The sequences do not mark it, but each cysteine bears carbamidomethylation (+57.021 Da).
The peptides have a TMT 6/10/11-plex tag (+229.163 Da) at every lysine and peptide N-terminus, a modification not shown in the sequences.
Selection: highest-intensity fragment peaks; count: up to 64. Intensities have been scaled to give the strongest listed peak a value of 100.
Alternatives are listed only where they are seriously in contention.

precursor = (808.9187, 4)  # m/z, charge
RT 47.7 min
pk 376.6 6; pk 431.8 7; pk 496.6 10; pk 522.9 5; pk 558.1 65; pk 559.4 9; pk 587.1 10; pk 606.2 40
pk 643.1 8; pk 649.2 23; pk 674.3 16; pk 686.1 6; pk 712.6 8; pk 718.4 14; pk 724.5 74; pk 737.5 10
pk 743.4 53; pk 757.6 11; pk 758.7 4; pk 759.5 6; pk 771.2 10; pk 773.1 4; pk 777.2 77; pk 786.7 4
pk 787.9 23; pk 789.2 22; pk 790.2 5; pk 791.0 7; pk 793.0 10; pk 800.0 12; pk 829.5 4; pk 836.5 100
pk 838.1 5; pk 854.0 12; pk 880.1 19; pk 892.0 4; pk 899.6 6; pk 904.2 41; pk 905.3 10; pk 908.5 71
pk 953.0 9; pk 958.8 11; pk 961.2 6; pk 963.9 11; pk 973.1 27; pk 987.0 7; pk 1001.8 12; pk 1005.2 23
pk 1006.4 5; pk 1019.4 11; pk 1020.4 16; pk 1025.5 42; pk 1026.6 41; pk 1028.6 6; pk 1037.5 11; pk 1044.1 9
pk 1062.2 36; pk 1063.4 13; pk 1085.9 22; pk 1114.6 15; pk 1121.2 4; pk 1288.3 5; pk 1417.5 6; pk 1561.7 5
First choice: EAEDDDTGPEEGSPPKEEKEK
Probability: 99%
Mods: only the fixed ones
Chemical formula: C126[13C]16H226N28[15N]4O52
Intensity explained: 69%
Protein: Trans-Golgi network integral membrane protein 2 (TGOLN2, O43493)
Residues: 325-345
Species: Homo sapiens
Residues whose order the peaks leave open: A2-E3, P15-E18, K19-K21
Fragment matches:
pk 376.6 6 <?>; pk 431.8 7 <y_3^2>; pk 496.6 10 <?>; pk 522.9 5 <?>; pk 558.1 65 <?>; pk 559.4 9 <?>; pk 587.1 10 <?>; pk 606.2 40 <y_10^3>
pk 643.1 8 <?>; pk 649.2 23 <y_11^3>; pk 674.3 16 <b_4>; pk 686.1 6 <?>; pk 712.6 8 <?>; pk 718.4 14 <?>; pk 724.5 74 <y_13^3>; pk 737.5 10 <b_12^2 or y_14-H2O^3>
pk 743.4 53 <y_14^3>; pk 757.6 11 <?>; pk 758.7 4 <?>; pk 759.5 6 <?>; pk 771.2 10 <b_5-H2O or y_15-H2O^3>; pk 773.1 4 <?>; pk 777.2 77 <y_15^3>; pk 786.7 4 <?>
pk 787.9 23 <y_7^2>; pk 789.2 22 <b_5>; pk 790.2 5 <b_5 13C>; pk 791.0 7 <?>; pk 793.0 10 <?>; pk 800.0 12 <?>; pk 829.5 4 <b_14^2>; pk 836.5 100 <y_8^2>
pk 838.1 5 <?>; pk 854.0 12 <y_17^3>; pk 880.1 19 <y_9^2>; pk 892.0 4 <y_18^3>; pk 899.6 6 <?>; pk 904.2 41 <b_6>; pk 905.3 10 <b_6 13C>; pk 908.5 71 <y_10^2>
pk 953.0 9 <?>; pk 958.8 11 <y_20^3>; pk 961.2 6 <?>; pk 963.9 11 <y_11-H2O^2>; pk 973.1 27 <y_11^2>; pk 987.0 7 <?>; pk 1001.8 12 <?>; pk 1005.2 23 <b_7>
pk 1006.4 5 <b_7 13C>; pk 1019.4 11 <?>; pk 1020.4 16 <?>; pk 1025.5 42 <?>; pk 1026.6 41 <?>; pk 1028.6 6 <y_12-H2O^2>; pk 1037.5 11 <y_12^2>; pk 1044.1 9 <b_8-H2O>
pk 1062.2 36 <b_8>; pk 1063.4 13 <?>; pk 1085.9 22 <y_13^2>; pk 1114.6 15 <y_14^2>; pk 1121.2 4 <?>; pk 1288.3 5 <b_10>; pk 1417.5 6 <b_11>; pk 1561.7 5 <b_13>

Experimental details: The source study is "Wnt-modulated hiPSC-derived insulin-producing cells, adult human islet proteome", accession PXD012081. The sample was taken from Homo sapiens. The sample: run type: fraction series; material: hiPSC-derived pancreatic endocrine cells and adult pancreatic islets (mixed in TMT pool); extract: basic pH reversed-phase peptide fraction. Digested with trypsin. How were the spectra acquired? On Orbitrap Fusion, using CID. The fragment scans are low resolution (about ±0.5 m/z).